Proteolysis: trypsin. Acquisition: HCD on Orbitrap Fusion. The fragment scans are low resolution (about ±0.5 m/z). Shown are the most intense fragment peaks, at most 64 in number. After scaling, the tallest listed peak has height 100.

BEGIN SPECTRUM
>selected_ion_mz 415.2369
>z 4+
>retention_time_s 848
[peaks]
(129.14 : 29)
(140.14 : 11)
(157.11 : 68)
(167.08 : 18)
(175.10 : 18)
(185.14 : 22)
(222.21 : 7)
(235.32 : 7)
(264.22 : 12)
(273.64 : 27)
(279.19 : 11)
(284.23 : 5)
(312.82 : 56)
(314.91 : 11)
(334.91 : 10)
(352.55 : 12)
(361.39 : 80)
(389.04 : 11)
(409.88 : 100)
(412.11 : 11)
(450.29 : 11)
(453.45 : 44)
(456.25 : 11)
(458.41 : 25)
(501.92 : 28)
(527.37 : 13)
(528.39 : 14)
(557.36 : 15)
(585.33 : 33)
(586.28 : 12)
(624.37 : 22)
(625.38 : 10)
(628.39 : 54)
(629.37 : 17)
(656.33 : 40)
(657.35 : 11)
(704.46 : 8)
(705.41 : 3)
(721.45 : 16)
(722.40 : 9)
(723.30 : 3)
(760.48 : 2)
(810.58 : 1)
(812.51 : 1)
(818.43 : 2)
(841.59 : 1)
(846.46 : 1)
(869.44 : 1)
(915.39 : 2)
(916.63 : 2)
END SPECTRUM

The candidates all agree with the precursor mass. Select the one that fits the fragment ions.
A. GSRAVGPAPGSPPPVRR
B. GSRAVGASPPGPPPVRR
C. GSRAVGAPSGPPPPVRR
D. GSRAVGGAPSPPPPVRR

Candidate D.

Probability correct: 99%
Marked peaks:
409.88 → y7++
361.39 → y6++
157.11 → y1-H2O+
312.82 → y5++
453.45 → y8++
656.33 → b8+
585.33 → b7+
501.92 → y9++
624.37 → y5+
175.10 → y1+
721.45 → y6+
528.39 → b6+ or y10-H2O++
527.37 → y4+
586.28 → b7+ isotope
264.22 → y4++
657.35 → b8+ isotope
334.91 → y9+++
625.38 → y5+ isotope
722.40 → y6+ isotope
704.46 → y6-NH3+
284.23 → b3-NH3+
705.41 → y6-NH3+ isotope